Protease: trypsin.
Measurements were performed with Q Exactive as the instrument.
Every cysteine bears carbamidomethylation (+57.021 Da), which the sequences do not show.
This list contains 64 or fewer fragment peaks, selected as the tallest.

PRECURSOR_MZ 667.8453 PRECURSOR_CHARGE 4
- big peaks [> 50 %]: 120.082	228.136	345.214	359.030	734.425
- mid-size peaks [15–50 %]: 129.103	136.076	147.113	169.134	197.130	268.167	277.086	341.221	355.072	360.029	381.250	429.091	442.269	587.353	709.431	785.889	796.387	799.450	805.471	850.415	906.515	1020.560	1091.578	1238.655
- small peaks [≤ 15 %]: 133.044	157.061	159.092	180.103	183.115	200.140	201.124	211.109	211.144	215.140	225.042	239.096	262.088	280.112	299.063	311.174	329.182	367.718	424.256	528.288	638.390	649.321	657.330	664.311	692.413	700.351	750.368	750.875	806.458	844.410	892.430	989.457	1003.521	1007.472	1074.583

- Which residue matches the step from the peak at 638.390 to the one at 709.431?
  Peak-to-peak difference 71.041; matches alanine (A), residue mass 71.037.

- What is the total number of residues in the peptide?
  25 amino acid residues.

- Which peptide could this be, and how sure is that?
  {"INLTPVALM[Oxidation]EATCFANTAFGGKPTK": "high, 99%"}

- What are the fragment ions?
  120.08 imm F
129.10 y1-18
133.04 imm C(cam)
147.11 y1
169.13 int PV-28
197.13 int PV
200.14 a2
211.11 b2-17
215.14 int LT
228.14 b2
262.09 int TC
268.17 int PVA
277.09 int M[Oxidation]E
311.17 int NLT-18
329.18 int NLT
341.22 b3
345.21 y3
367.72 y7(2+)
381.25 int PVAL
424.26 b4-18
442.27 b4
528.29 int PVALM[Oxidation]
587.35 y6
638.39 b6
657.33 int PVALM[Oxidation]E
692.41 b7-17
709.43 b7
734.43 y7
750.37 y14(2+)
750.88 y14(2+) 13C
785.89 y15(2+)
805.47 y8
850.42 y16(2+)
906.52 y9
1003.52 y10-17
1007.47 y19-17(2+)
1020.56 y10
1074.58 y11-17
1091.58 y11
1238.66 y12